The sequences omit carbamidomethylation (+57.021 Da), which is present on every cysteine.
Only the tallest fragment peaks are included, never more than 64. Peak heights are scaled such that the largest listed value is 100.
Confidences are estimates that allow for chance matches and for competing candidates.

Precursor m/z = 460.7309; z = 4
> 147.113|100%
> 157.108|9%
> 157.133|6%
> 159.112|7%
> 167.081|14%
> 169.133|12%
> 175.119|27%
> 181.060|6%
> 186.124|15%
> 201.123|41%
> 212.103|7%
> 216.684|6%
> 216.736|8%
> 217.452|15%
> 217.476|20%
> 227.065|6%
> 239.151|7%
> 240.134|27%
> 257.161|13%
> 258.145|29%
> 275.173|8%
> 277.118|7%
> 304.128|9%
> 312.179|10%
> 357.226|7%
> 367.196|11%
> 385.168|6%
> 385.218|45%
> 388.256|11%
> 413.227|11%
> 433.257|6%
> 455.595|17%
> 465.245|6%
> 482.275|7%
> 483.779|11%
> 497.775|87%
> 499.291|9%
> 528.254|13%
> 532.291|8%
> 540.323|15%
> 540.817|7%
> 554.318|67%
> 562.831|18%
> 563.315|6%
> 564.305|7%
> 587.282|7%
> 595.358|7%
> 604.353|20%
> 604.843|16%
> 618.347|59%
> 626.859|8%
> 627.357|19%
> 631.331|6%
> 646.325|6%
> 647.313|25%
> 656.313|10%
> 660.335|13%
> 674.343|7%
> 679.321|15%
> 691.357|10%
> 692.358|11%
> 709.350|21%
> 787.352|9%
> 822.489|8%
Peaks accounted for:
175.119,y1
528.254,y4
413.227,y3
656.313,y5
312.179,y2
157.108,y1-H2O
787.352,y6
212.103,b2
Possible sequences:
1. NPVHNGHALLMQDTHR - 0.90
Mods: none; Molecular formula: C77H122N28O23S; Monoisotopic mass: 1838.8958 Da; Bond coverage: 7 of 15; Taxon: Bos taurus; Stretches of unproven order: N1-P2, V3-L10
Looks chimeric with: RVEPLRNELQK (3+, m/z 461.27): y1 147.113, y2 275.173, b3 385.218, y3 388.256, b4 482.275, b5 595.358

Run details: Organism: Bos taurus. Recorded for this sample: material: anterior pituitary; time: 21 weeks of age. The digesting enzyme was trypsin. Instrument: Q Exactive HF; fragmentation: HCD.